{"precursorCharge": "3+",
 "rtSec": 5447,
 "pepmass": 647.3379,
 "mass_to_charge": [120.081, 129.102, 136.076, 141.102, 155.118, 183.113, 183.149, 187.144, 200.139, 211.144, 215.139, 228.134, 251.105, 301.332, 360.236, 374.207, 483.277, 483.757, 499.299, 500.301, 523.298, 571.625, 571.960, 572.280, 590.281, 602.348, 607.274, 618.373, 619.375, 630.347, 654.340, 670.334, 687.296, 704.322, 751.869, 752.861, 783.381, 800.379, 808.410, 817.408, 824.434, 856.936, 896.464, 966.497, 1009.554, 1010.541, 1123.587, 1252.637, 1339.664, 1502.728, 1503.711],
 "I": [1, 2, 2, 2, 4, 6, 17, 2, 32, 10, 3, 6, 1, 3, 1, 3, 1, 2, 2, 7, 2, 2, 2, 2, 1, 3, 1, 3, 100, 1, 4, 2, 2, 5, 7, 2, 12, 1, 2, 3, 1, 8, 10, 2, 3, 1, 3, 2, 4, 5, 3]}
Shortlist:
- NLPIYSENIIEMYRGK, probability 99%
Share of listed intensity explained: 40%
From protein: Myosin-10 (Myh10, Q61879)
Organism: Mus musculus
Precursor neutral mass: 1938.992 Da
Labelled peaks: 360.24 [y3 +RGK], 523.30 [y4 +Y], 654.34 [y5 +M], 783.38 [y6 +E], 896.46 [y7 +I], 1009.55 [y8 +I], 1123.59 [y9 +N], 1252.64 [y10 +E], 1339.66 [y11 +S], 670.33 [y11^2+], 1502.73 [y12 +Y], 751.87 [y12^2+], 808.41 [y13^2+ +I], 856.94 [y14^2+ +P], 571.63 [y14^3+], 228.13 [b2 +NL], 817.41 [b7], 129.10 [y1-H2O], 800.38 [b7-NH3], 200.14 [a2], 374.21 [internal PIY], 590.28 [internal PIYSE], 704.32 [internal PIYSEN], 136.08 [Imm-Y], 571.96 [y14^3+ iso1]

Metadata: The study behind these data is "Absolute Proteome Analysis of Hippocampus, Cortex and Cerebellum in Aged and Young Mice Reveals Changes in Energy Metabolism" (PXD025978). Sample species: Mus musculus. The sample: strain: C57BL/10J; extract: SDS lysate, MED FASP LysC and trypsin digest. The peptides result from digestion with trypsin. Data were collected with HCD fragmentation on Q Exactive HF.